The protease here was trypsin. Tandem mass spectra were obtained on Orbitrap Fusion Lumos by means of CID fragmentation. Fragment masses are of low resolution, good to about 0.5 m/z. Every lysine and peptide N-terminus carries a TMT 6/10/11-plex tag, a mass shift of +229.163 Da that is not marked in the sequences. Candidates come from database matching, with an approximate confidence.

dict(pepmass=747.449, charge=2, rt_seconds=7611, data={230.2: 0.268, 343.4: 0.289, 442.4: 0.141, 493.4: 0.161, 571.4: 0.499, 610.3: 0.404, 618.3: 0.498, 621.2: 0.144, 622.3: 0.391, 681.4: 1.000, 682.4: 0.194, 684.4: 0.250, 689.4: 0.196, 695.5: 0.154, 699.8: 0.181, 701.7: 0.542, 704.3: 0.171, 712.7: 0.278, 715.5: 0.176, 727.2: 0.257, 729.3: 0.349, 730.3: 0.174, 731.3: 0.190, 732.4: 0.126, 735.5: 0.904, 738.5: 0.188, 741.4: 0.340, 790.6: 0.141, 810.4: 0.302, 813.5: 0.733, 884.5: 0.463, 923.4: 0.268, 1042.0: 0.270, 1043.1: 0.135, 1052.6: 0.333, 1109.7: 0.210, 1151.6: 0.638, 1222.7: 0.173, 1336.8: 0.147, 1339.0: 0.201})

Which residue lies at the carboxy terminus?
R = arginine.

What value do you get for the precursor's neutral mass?
Take the m/z, subtract 1.00728, multiply what remains by 2, and you get 1492.883 Da.

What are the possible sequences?
IVELEAPQLPR
Match probability: 0.99

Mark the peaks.
b1 at 343.4, b2 at 442.4, b3 at 571.4, y5 at 610.3, y6 at 681.4, y6+i at 682.4, b4 at 684.4, precursor-H2O²⁺ at 738.5, y7 at 810.4, b5 at 813.5, b6 at 884.5, y8 at 923.4, y9 at 1052.6, b8 at 1109.7, y10 at 1151.6, b9 at 1222.7

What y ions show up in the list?
y5, y6, y7, y8, y9 and y10.